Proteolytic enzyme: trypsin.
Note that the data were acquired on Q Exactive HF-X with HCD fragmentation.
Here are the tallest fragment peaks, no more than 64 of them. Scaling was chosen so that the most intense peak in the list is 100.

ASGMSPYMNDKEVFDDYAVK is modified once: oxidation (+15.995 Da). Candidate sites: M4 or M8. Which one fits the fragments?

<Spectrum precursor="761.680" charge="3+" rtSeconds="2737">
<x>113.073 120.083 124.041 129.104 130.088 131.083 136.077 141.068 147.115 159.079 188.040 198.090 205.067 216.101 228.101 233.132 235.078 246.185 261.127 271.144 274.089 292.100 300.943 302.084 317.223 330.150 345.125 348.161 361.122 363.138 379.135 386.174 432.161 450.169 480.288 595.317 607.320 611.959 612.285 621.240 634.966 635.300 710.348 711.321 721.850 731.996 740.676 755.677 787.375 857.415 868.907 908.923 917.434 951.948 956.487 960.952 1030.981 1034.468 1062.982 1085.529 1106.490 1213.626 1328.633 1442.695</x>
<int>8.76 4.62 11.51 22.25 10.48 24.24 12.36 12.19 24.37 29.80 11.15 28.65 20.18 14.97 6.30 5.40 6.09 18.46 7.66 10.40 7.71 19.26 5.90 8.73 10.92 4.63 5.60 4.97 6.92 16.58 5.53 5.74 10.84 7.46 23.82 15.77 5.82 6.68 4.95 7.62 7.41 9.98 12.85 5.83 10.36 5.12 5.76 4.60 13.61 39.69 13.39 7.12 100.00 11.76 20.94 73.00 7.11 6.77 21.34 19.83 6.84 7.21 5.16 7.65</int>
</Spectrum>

Modified at M4: ASGM[+15.9949]SPYMNDKEVFDDYAVK. The fragment evidence, b4+ at 363.138, y15++ at 917.434 and y16++ at 960.952, agrees with M4 but not with M8.

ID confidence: 99%
Annotation:
imm(F): 120.083
y1-H2O+: 129.104
y1-NH3+: 130.088
a2+: 131.083
imm(Y): 136.077
b2-H2O+: 141.068
y1+: 147.115
b2+: 159.079
b3-H2O+: 198.090
internal-GM[+15.9949]: 205.067
b3+: 216.101
internal-PY-CO: 233.132
internal-M[+15.9949]S: 235.078
y2+: 246.185
internal-PY: 261.127
internal-SGM[+15.9949]-H2O: 274.089
internal-SGM[+15.9949]: 292.100
y3+: 317.223
internal-SPY-H2O: 330.150
b4-H2O+: 345.125
internal-SPY: 348.161
internal-MND: 361.122
b4+: 363.138
internal-SGM[+15.9949]S: 379.135
b5-CH4SO+: 386.174
b5-H2O+: 432.161
b5+: 450.169
y4+: 480.288
y5+: 595.317
y10++: 607.320
internal-PYMND: 621.240
y6+: 710.348
y12++: 721.850
prec-H2O+++: 755.677
y13++: 787.375
y7+: 857.415
y14++: 868.907
y15-NH3++: 908.923
y15++: 917.434
y16-H2O++: 951.948
y8+: 956.487
y16++: 960.952
y18-CH4SO++: 1030.981
y17++: 1034.468
y18++: 1062.982
y9+: 1085.529
y19++: 1106.490
y10+: 1213.626
y12+: 1442.695